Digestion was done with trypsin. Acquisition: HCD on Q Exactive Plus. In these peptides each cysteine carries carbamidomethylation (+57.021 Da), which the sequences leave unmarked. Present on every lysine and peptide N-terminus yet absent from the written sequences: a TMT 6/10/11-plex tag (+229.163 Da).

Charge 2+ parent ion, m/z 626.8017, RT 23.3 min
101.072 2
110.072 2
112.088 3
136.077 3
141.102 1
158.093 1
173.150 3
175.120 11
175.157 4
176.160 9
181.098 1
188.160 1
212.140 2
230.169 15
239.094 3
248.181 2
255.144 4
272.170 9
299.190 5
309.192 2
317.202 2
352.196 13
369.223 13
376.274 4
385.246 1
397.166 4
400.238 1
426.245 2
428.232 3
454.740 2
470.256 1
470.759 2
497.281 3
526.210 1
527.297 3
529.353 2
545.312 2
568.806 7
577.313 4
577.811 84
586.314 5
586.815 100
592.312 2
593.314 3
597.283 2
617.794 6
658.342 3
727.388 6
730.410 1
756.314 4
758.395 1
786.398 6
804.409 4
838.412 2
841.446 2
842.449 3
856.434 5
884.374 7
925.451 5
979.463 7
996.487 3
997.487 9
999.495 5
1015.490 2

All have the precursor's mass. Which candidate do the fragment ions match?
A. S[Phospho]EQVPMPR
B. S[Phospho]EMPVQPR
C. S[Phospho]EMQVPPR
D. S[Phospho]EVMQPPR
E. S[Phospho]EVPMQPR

S[Phospho]EVMQPPR, candidate D.

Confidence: 99%
Ions assigned: 577.81: precursor-H3PO4²⁺ | 230.17: whole tag | 352.20: y_3-NH3 | 369.22: y_3 | 175.12: y_1 | 272.17: y_2 | 884.37: b_5 | 727.39: y_6 | 786.40: b_5-H3PO4 | 617.79: precursor-H2O²⁺ | 856.43: y_7 | 255.14: y_2-NH3 | 756.31: b_4 | 397.17: b_1 | 658.34: b_4-H3PO4 | 428.23: b_2-H3PO4 | 527.30: b_3-H3PO4 | 497.28: y_4 | 112.09: Imm-R-NH3 | 597.28: a_3 | 838.41: y_7-H2O | 526.21: b_2 | 158.09: y_1-NH3